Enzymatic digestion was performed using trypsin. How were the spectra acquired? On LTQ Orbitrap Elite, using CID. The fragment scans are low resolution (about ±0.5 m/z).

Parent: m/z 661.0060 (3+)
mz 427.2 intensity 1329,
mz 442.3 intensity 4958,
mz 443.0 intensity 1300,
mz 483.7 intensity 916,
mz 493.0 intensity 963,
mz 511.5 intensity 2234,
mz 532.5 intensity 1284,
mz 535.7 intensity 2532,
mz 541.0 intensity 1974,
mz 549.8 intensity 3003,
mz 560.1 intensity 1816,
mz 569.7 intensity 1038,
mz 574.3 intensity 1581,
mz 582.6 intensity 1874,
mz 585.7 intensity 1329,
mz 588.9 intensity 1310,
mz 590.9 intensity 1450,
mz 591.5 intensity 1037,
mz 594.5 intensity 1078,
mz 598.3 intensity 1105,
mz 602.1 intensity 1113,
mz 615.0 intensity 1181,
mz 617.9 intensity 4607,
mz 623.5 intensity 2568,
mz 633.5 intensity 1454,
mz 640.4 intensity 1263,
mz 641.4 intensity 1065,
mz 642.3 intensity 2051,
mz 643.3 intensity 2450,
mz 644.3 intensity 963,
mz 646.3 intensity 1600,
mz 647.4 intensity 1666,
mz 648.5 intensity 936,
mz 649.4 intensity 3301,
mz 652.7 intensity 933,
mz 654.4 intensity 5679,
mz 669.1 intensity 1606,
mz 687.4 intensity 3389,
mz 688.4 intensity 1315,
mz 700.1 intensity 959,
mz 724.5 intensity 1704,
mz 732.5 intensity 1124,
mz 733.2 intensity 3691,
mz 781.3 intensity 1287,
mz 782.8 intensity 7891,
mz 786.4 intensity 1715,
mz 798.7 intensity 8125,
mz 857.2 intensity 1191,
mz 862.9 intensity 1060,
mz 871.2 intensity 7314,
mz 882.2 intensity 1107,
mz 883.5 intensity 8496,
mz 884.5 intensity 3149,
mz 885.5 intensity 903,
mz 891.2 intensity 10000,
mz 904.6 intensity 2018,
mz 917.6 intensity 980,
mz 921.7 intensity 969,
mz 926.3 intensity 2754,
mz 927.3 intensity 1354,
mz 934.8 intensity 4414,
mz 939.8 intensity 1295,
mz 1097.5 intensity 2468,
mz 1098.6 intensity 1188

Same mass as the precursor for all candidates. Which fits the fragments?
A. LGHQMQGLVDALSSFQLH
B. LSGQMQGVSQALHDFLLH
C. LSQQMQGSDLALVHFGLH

Best fit: B

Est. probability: 99%
Peaks accounted for:
590.9: y(10)(2+)
640.4: y(11)(2+)
669.1: y(12)(2+)
733.2: y(13)(2+)
781.3: y(6)
798.7: y(14)(2+)
857.2: b(16)(2+)
891.2: y(16)(2+)
934.8: y(17)(2+)